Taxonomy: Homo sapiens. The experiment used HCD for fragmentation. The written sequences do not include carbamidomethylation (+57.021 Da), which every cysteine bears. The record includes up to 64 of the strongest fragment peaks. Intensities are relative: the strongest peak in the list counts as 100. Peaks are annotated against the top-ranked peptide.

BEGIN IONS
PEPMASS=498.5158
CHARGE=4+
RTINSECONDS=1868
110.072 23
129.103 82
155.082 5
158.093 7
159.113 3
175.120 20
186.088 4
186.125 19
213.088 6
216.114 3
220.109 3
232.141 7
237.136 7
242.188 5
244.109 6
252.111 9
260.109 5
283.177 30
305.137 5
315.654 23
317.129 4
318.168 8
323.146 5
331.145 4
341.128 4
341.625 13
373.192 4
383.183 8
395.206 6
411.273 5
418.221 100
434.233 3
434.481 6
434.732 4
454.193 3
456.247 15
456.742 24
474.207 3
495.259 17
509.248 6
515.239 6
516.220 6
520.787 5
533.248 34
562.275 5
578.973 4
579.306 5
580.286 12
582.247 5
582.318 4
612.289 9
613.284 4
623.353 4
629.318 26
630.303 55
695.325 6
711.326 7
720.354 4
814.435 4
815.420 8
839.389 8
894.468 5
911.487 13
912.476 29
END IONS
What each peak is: 110.07 is imm H, 158.09 is y1-NH3, 175.12 is y1, 283.18 is int(KPG), 317.13 is int(NAM), 323.15 is int(HNA), 331.15 is int(AMQ), 373.19 is int(MQL), 395.21 is b4, 411.27 is int(KPGK), 418.22 is y3, 434.23 is y15^4+, 434.48 is y15^4+ M+1, 434.73 is y15^4+ M+2, 456.25 is y8^2+, 509.25 is b5, 515.24 is y4-NH3, 562.28 is b6-H2O, 580.29 is b6, 612.29 is y5-NH3, 629.32 is y5, 711.33 is b7, 814.44 is y7, 839.39 is b8, 894.47 is y8-NH3, 911.49 is y8
Proposed peptides:
* ASVHNAMQLKPGKPNGWR (secure)
Molecular formula: C87H139N29O23S | Monoisotopic mass: 1990.0319 Da | Bond coverage: 11 of 17 | Protein's organism: Homo sapiens | Neutral mass: 1990.034 Da | Order not fixed by the main ion series: A1-V3, L9-K10, G12-K13, P14-N15, G16-W17